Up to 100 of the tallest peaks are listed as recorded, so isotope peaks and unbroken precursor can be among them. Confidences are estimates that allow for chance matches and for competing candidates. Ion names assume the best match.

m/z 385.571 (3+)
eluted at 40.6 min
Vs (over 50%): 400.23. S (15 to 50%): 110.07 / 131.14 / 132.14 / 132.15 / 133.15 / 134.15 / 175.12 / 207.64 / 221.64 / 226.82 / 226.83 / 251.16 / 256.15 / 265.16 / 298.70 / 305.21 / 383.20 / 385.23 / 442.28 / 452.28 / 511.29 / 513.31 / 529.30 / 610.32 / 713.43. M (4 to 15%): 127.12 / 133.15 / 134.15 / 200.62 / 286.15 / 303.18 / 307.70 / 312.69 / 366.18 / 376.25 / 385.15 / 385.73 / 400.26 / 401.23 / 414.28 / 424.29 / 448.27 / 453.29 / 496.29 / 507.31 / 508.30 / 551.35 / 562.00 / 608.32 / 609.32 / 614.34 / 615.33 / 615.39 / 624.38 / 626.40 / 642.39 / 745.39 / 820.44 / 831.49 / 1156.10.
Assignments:
mz,ion
175.12,y1 +R
303.18,y2 +Q
400.23,y3 +P
200.62,y3²⁺
513.31,y4 +L
626.40,y5 +L
713.43,y6 +S
442.28,b1 +[TMTpro]-H
221.64,b1²⁺
529.30,b2 +S
265.16,b2²⁺
642.39,b3 +L
286.15,y2-NH3
383.20,y3-NH3
496.29,y4-NH3
511.29,b2-H2O
256.15,b2-H2O²⁺
624.38,b3-H2O
312.69,b3-H2O²⁺
414.28,a1
110.07,immonium H
305.21,intact tag
127.12,tag reporter
131.14,tag reporter
132.14,tag reporter
132.15,tag reporter
133.15,tag reporter
133.15,tag reporter
134.15,tag reporter
134.15,tag reporter
401.23,y3+i
Peptide: [TMTpro]-HSLLPQR
How sure: 99%
Alternatives: none found
Share of listed intensity explained: 64% | Bond coverage: 6 of 6 | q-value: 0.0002 | Neutral mass: 1153.691 Da

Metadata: Enzymatic digestion was performed using trypsin. Data were collected on Orbitrap Fusion Lumos.